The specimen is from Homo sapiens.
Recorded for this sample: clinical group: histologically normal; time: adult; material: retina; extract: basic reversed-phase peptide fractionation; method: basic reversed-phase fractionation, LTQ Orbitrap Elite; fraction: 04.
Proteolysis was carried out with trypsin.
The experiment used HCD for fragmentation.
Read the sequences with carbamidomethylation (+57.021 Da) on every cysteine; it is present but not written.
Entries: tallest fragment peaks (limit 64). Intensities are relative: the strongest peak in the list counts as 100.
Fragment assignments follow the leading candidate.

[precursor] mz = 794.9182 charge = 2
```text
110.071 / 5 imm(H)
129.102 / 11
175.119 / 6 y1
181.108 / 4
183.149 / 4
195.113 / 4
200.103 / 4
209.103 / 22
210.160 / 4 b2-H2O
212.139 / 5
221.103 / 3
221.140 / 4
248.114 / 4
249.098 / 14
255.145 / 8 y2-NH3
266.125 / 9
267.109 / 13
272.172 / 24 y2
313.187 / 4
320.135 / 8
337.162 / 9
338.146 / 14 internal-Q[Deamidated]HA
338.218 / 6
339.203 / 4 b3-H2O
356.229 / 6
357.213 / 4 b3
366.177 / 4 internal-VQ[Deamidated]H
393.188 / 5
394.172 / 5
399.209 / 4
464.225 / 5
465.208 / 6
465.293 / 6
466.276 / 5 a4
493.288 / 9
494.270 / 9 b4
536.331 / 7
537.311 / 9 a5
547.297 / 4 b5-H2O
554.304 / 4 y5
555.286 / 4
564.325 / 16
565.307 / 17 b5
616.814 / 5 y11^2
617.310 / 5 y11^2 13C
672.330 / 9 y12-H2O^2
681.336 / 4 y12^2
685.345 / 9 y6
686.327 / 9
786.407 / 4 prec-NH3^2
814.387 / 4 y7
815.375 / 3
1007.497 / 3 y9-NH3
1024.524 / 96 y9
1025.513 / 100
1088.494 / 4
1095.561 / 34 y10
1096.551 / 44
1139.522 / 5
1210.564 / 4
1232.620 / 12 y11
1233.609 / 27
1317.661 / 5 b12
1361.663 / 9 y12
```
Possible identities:
  KVQ[Deamidated]HAPLEMGPQPR | 0.75
  KVQHAPLEMGPQ[Deamidated]PR | 0.25
Neutral mass: 1587.822 Da